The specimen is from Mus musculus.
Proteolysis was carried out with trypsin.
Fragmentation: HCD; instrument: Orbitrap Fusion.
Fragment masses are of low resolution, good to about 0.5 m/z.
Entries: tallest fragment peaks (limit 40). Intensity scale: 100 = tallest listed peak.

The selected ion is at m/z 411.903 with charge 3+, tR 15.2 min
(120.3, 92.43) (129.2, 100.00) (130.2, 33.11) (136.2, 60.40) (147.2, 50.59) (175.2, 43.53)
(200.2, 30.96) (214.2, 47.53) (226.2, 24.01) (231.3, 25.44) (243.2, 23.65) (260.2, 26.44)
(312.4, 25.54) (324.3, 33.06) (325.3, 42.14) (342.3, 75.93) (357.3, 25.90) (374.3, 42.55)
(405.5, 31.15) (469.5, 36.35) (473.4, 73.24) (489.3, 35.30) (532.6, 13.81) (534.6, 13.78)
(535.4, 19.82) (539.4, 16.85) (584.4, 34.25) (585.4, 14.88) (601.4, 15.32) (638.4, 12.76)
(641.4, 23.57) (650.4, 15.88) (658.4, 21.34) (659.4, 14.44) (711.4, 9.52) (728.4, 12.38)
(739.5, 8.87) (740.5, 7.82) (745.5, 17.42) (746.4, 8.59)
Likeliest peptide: KNVFSGQVNIK - 99%
Modifications: none
Elemental formula: C55H92N16O16
Monoisotopic mass: 1232.6877 Da
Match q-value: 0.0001
From protein: Anillin (Anln, Q8K298)
Residues: 702-712
Precursor neutral mass: 1232.687 Da
Matched peaks: 120.3 imm. F, 129.2 y1-H2O, 147.2 y1, 226.2 b2-NH3, 243.2 b2, 260.2 y2, 324.3 b3-H2O, 325.3 b3-NH3, 342.3 b3, 357.3 y3-NH3, 374.3 y3, 473.4 y4, 489.3 b4, 535.4 b10-H2O++, 601.4 y5, 641.4 y6-NH3, 658.4 y6, 728.4 y7-NH3, 745.5 y7, 746.4 y7 M+1